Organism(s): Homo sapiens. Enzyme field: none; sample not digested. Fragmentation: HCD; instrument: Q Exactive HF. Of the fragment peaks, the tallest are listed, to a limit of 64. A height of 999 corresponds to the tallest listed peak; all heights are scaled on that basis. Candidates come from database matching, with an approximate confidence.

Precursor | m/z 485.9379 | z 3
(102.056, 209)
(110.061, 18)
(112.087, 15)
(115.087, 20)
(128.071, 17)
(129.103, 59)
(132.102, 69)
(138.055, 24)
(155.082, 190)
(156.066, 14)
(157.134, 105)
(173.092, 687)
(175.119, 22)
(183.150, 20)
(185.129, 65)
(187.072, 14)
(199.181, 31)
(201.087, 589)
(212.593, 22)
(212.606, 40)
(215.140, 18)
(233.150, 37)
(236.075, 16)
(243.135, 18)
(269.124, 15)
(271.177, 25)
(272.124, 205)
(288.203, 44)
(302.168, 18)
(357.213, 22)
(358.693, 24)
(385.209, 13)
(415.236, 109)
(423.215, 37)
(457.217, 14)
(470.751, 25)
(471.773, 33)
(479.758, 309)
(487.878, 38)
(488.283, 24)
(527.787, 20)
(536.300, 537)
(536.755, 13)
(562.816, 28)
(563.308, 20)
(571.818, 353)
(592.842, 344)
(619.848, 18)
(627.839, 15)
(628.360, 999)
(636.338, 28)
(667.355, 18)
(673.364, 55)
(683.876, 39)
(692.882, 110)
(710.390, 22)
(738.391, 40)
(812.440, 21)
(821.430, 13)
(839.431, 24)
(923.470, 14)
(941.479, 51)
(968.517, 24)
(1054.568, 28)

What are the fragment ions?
{"132.102": "y1 +L", "288.203": "y2 +R", "488.283": "y4 +AE", "673.364": "y6 +GQ", "415.236": "y7++ +R", "479.758": "y8++ +E", "536.300": "y9++ +I", "592.842": "y10++ +L", "628.360": "y11++ +A", "692.882": "y12++ +E", "201.087": "b2 +AE", "272.124": "b3 +A", "385.209": "b4 +L", "968.517": "b9", "271.177": "y2-NH3", "812.440": "y7-NH3", "941.479": "y8-NH3", "470.751": "y8-H2O++", "1054.568": "y9-NH3", "527.787": "y9-NH3++", "619.848": "y11-NH3++", "683.876": "y12-H2O++", "173.092": "a2", "357.213": "a4", "157.134": "int AL-CO", "185.129": "int AL", "215.140": "int IE-CO", "243.135": "int IE", "102.056": "E immonium", "112.087": "R-NH3 immonium"}

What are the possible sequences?
  AEALIERGQAERL - 0.99

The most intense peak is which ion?
At m/z 628.360 the ion is y11++, which denotes the last 11 residues (ALIERGQAERL), charge 2+.

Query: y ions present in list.
y1, y2, y4, y6, y7, y8, y9, y10, y11 and y12.

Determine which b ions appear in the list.
b2, b3, b4 and b9.